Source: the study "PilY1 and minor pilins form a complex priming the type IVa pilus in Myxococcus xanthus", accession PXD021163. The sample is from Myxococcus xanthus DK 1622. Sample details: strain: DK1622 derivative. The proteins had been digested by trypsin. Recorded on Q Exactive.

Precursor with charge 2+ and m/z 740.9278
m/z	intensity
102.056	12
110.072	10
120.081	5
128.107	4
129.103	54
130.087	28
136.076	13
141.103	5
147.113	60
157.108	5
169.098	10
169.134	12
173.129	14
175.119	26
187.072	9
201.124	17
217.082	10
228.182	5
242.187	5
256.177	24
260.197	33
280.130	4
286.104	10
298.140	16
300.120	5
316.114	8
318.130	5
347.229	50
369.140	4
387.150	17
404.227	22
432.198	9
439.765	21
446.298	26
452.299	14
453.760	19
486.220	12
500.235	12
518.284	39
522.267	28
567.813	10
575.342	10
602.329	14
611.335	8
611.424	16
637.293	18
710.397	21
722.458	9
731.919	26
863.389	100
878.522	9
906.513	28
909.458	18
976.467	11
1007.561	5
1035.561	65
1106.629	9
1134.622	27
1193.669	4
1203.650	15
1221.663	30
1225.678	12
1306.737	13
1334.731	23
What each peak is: [(147.113, "y(1)"), (260.197, "y(2)"), (347.229, "y(3)"), (446.298, "y(4)"), (575.342, "y(5)"), (1225.678, "y(13)"), (256.177, "b(2)"), (452.299, "b(4)"), (710.397, "b(8)"), (404.227, "b(9) 2+"), (906.513, "b(10)"), (453.760, "b(10) 2+"), (1035.561, "b(11)"), (518.284, "b(11) 2+"), (1134.622, "b(12)"), (567.813, "b(12) 2+"), (1221.663, "b(13)"), (611.335, "b(13) 2+"), (1334.731, "b(14)"), (129.103, "y(1)-H2O"), (130.087, "y(1)-NH3"), (242.187, "y(2)-H2O"), (1306.737, "y(14)-H2O"), (1203.650, "b(13)-H2O"), (602.329, "b(13)-H2O 2+"), (228.182, "a(2)"), (878.522, "a(10)"), (1007.561, "a(11)"), (1106.629, "a(12)"), (1193.669, "a(13)"), (731.919, "prec-H2O 2+"), (102.056, "imm. E")]
Sequence: RVPVSGGGPVEVSLK (almost certain, 99%)
Mods: none; Elemental formula: C65H113N19O20; Calculated monoisotopic mass: 1479.8409 Da; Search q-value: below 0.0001; Species: Myxococcus xanthus
Likely interfering peptide: VTDTSIPEDEAFR, 2+, precursor 740.35. Ions: y(1) 175.119, b(2) 201.124, y(4) 522.267, y(5) 637.293, y(7) 863.389, y(8) 976.467